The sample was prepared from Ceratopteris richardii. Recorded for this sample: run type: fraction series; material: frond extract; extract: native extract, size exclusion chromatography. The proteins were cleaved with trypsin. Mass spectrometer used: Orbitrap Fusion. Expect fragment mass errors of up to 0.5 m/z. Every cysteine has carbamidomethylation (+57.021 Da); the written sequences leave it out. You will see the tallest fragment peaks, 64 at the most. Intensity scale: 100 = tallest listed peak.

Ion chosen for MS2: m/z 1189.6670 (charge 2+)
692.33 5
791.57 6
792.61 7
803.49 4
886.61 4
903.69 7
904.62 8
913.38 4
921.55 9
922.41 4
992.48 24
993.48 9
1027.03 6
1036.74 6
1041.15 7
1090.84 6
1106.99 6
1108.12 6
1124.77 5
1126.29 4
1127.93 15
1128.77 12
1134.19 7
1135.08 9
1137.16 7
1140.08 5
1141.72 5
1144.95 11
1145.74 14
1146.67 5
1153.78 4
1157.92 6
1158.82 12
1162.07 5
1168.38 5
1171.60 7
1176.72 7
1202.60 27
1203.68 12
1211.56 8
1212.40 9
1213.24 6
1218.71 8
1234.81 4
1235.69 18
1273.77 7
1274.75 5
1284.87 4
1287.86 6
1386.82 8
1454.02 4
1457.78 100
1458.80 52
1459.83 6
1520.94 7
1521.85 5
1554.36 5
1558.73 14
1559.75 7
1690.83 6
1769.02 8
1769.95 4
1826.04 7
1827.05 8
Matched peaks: 992.48 y(8); 1202.60 y(10); 1457.78 y(13); 1558.73 y(14); 1769.02 y(16); 1826.04 y(17); 1027.03 y(19)^2; 921.55 b(9); 1176.72 b(12); 1386.82 b(14); 692.33 y(5)-NH3; 803.49 b(8)-NH3; 903.69 b(9)-H2O; 1158.82 b(12)-H2O; 792.61 a(8); 904.62 b(9)-NH3 or y(17)-H2O^2; 922.41 b(9) iso1; 993.48 y(8) iso1; 1203.68 y(10) iso1; 1458.80 y(13) iso1; 1559.75 y(14) iso1; 1769.95 y(16) iso1; 1827.05 y(17) iso1
Putative IDs:
1. LIVLNGPLTPSAPLPSVFQQMR, probability 0.90
Modifications: none
Formula: C109H180N28O29S
Monoisotopic mass: 2377.3192 Da
Explained intensity: 56%
Bond coverage: 7 of 21
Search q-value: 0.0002
Stretches of unproven order: L1-V3, L4-N5, P7-L8, P10-A12, P13-L14, P15-R22